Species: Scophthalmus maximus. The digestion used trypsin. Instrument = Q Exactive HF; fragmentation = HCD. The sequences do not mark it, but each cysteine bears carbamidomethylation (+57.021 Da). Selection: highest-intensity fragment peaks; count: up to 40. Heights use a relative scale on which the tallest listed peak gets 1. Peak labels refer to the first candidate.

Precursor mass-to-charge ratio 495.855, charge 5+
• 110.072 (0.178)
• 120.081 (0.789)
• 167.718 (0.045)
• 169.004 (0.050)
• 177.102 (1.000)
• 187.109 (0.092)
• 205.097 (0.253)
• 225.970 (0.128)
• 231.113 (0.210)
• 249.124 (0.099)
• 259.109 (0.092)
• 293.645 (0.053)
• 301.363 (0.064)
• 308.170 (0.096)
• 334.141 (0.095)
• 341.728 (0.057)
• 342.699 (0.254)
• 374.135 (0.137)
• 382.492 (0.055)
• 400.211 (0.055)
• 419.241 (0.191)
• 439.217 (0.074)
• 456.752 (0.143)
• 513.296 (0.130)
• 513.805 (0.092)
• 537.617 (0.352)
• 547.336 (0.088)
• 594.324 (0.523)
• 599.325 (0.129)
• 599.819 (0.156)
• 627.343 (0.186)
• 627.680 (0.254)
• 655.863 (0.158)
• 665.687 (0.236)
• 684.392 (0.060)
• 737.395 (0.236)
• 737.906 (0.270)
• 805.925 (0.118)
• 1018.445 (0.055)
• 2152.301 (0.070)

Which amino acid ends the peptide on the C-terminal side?
R = arginine.

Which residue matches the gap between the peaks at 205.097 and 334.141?
Observed difference: 129.044. Matching residue: glutamate (E). Residue mass: 129.043.

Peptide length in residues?
Residue count: 21.

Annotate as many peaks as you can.
y3 +PFR (419.241), y4 +K (547.336), y5 +H (684.392), y5²⁺ (342.699), y6²⁺ +D (400.211), y7²⁺ +L (456.752), y8²⁺ +L (513.296), y10²⁺ +GD (599.325), y11²⁺ +I (655.863), y12²⁺ +Y (737.395), y13²⁺ +H (805.925), y13³⁺ (537.617), y15³⁺ +GI (594.324), y16³⁺ +V (627.343), y17³⁺ +D (665.687), b2 +GF (205.097), b3 +E (334.141), a2 (177.102), internal GIH (308.170), immonium H (110.072), immonium F (120.081), y16³⁺ iso1 (627.680)

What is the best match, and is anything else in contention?
GFEFDVGIHYIGDLLDHKPFR
Estimated confidence: 99%

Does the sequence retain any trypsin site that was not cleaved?
None.

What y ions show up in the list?
y3, y4, y5, y6, y7, y8, y10, y11, y12, y13, y15, y16 and y17.